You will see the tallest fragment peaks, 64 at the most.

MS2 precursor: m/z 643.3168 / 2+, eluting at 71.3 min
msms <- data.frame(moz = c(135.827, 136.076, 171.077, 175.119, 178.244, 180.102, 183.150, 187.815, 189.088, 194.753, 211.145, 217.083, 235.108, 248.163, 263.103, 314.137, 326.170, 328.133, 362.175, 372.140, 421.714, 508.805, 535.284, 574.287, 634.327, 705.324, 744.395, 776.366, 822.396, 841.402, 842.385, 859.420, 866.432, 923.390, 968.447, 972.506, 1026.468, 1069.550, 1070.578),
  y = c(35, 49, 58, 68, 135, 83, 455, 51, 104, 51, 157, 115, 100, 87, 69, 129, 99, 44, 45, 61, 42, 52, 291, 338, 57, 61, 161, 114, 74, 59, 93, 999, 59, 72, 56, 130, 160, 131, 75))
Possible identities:
  TDPIN(+0.98)GLPNDTK (confidence 99%)
Modified residues: deamidation on N5
Calculated mass: 1284.6198 Da
Precursor mass error: -0.6 ppm
Bond coverage: 6 of 11
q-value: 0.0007
From protein: Calcium-transporting ATPase (mca-2, O76833)
Position in protein: 45-56
Species: Caenorhabditis elegans
Measured neutral mass: 1284.619 Da
Residues the ladder does not order: T1-D2, G6-L7, P8-D10, T11-K12
Peak labels:
| m/z | ion |
|---|---|
| 248.163 | y2 |
| 574.287 | y5 |
| 744.395 | y7 |
| 859.420 | y8 |
| 972.506 | y9 |
| 1069.550 | y10 |
| 535.284 | y10++ |
| 217.083 | b2 |
| 314.137 | b3 |
| 841.402 | y8-H2O |
| 842.385 | y8-NH3 |
| 189.088 | a2 |
| 183.150 | internal PI-CO |
| 211.145 | internal PI |

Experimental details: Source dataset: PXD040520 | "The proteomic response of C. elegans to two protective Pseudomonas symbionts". The sample derives from Caenorhabditis elegans. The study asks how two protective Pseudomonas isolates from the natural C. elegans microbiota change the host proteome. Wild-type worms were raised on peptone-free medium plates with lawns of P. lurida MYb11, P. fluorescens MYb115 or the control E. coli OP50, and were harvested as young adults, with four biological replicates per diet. The sample: material: whole body; genotype: wild type; treatment: Pseudomonas lurida MYb11; time: 12 h post L4 (young adult); medium: peptone-free medium plates. Protein digestion was performed with trypsin. Spectra from Orbitrap Fusion Lumos, fragmentation method HCD.